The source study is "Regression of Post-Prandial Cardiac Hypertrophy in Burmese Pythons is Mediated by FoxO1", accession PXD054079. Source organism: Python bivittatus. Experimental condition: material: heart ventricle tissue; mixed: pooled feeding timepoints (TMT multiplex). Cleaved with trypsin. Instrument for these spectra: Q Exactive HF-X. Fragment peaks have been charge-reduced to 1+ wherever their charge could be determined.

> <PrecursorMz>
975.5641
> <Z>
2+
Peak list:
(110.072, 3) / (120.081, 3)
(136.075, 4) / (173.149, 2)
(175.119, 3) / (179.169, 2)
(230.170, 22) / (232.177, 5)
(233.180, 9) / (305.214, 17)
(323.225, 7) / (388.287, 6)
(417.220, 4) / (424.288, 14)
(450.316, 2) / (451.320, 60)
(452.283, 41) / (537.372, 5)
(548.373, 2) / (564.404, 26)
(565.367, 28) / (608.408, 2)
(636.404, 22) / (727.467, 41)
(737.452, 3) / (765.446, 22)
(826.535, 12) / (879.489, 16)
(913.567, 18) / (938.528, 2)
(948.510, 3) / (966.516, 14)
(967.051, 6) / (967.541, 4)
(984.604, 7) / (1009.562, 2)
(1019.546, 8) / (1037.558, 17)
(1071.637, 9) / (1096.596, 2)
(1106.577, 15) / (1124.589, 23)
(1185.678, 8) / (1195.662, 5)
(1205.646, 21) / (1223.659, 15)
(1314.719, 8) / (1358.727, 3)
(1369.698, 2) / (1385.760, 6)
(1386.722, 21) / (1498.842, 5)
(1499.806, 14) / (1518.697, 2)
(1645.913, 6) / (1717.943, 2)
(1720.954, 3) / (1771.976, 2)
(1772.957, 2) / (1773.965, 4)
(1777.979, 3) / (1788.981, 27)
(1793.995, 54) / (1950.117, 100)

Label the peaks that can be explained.
1950.117,precursor
451.320,y1
727.467,y3
452.283,b1
565.367,b2
564.404,y2
1124.589,b8
636.404,b3
765.446,b4
1386.722,b10
1205.646,b9-18
913.567,y5
1037.558,b7
305.214,tag ion
879.489,b5
1106.577,b8-18
1223.659,b9
424.288,a1
966.516,b6
1499.806,b11
826.535,y4
1071.637,y7
1185.678,y8
1314.719,y9
1019.546,b7-18
984.604,y6
1385.760,y10
967.051,precursor-17^2+
1498.842,y11
537.372,a2
1195.662,a9
136.075,imm(Y)
1358.727,a10
120.081,imm(F)
948.510,b6-18
737.452,a4
1009.562,a7
1096.596,a8
608.408,a3
938.528,a6
1369.698,b10-17

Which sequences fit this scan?
[TMTpro]-FLAENSASVYIK[TMTpro]
Reliability: 0.99
Not ruled out: none